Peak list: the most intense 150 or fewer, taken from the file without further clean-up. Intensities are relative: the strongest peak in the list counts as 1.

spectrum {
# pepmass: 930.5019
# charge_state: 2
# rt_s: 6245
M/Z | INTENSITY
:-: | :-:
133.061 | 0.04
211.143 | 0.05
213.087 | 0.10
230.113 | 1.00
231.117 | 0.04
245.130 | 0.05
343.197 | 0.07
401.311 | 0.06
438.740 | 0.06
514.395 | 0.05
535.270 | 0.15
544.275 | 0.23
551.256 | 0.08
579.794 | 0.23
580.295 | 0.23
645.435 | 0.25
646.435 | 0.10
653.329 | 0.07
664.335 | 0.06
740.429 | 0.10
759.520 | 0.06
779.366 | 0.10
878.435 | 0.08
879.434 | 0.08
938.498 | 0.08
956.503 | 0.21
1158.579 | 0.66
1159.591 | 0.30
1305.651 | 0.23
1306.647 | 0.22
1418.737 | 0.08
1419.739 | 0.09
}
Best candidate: KGQVDLVDTMAFLVIPN
Probability: 99%
PTMs: none
Molecular formula: C84H138N20O25S
Mass error: +1.6 ppm
Share of listed intensity explained: 80%
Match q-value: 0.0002
Protein: Titin (Ttn, A2ASS6)
Residues: 20440-20456
Species: Mus musculus
Neutral mass: 1858.989 Da
Peptide ends: one end was not made by the enzyme
Interpreted peaks:
- 133.061: y1
- 230.113: y2
- 343.197: y3
- 740.429: b7
- 956.503: b9
- 544.275: b10++
- 1158.579: b11
- 579.794: b11++
- 1305.651: b12
- 653.329: b12++
- 1418.737: b13
- 213.087: y2-NH3
- 938.498: b9-H2O
- 535.270: b10-H2O++
- 211.143: internal IP
- 231.117: y2 isotope
- 580.295: b11++ isotope
- 1159.591: b11 isotope
- 1306.647: b12 isotope
- 1419.739: b13 isotope

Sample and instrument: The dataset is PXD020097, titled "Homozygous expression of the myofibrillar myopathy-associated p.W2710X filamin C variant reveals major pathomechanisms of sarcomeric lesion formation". Source organism: Mus musculus. Recorded for this sample: material: soleus muscle fiber sarcoplasm, laser-microdissected; extract: tryptic digest. Cleavage enzyme: trypsin. Mass spectrometer: Q Exactive.